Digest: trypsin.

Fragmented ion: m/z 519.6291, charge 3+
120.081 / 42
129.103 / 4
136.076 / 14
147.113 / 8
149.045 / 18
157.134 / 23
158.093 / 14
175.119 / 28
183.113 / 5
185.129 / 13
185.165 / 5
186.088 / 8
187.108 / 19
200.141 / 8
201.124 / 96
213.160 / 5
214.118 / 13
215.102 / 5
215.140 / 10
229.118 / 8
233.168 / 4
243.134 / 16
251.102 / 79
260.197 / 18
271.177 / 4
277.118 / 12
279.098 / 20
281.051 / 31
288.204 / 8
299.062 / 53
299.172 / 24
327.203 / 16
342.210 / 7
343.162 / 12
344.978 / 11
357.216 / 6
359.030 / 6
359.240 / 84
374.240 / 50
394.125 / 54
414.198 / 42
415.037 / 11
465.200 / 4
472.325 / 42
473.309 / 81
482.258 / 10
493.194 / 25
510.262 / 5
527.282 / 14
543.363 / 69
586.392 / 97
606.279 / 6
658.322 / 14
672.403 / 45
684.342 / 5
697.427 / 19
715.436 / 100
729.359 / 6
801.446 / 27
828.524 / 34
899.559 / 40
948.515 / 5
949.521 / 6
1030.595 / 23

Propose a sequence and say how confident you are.
DLNALMALELVNLK
Probability: 0.99

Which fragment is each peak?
[(129.103, "y1-18"), (147.113, "y1"), (157.134, "int AL-28"), (158.093, "int NA-28"), (185.129, "int AL"), (185.165, "int LV-28"), (186.088, "int NA"), (201.124, "a2"), (213.160, "int LV"), (214.118, "int VN"), (215.140, "int LE-28"), (229.118, "b2"), (243.134, "int LE"), (260.197, "y2"), (299.172, "int LNA"), (327.203, "int LVN"), (343.162, "b3"), (357.216, "y3-17"), (374.240, "y3"), (414.198, "b4"), (473.309, "y4"), (510.262, "b5-17"), (527.282, "b5"), (586.392, "y5"), (658.322, "b6"), (697.427, "y6-18"), (715.436, "y6"), (729.359, "b7"), (828.524, "y7"), (899.559, "y8"), (1030.595, "y9")]
Probably co-isolated: DYDVLFEEAIALR [z=3] - y1 175.119, b2 279.098, y2 288.204, y3 359.240, b3 394.125, y4 472.325, b4 493.194, y5 543.363, b5 606.279, y6 672.403, y7 801.446, y8 948.515